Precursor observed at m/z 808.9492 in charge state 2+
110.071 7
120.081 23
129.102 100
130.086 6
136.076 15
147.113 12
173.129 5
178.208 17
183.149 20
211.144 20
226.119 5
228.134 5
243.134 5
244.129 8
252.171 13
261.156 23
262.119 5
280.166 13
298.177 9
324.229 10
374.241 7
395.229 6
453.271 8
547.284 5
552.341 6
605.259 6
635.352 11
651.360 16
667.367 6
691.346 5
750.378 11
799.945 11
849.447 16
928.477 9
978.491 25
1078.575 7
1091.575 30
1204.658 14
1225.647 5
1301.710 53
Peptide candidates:
#1 [+42.0106]-KELLIEIM[+15.9949]LQNSK, highly likely
#2 [+42.0106]-KELLIEIM[+15.9949]LQSNK, less likely
The order of two neighbouring residues is in doubt.
Mods: acetylation on the N-terminus and oxidation on M8 | Molecular formula: C71H125N17O23S | Matched intensity: 40% | Measured neutral mass: 1615.884 Da | Order not shown by the fragments: K1-L3, I7-Q10, N11-S12
Annotation (top candidate): 129.10 = y1-18, 130.09 = y1-17, 147.11 = y1, 395.23 = b3-18, 635.35 = b10^2+, 799.95 = p-18^2+, 849.45 = y7, 978.49 = y8, 1091.58 = y9, 1204.66 = y10

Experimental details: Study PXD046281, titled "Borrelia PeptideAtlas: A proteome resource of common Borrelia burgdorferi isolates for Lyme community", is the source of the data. The sample material stems from Borreliella burgdorferi. Experimental condition: run type: fraction series; strain: B31-5A4; extract: total proteome, high pH reversed-phase fractionation; fraction: fraction 10.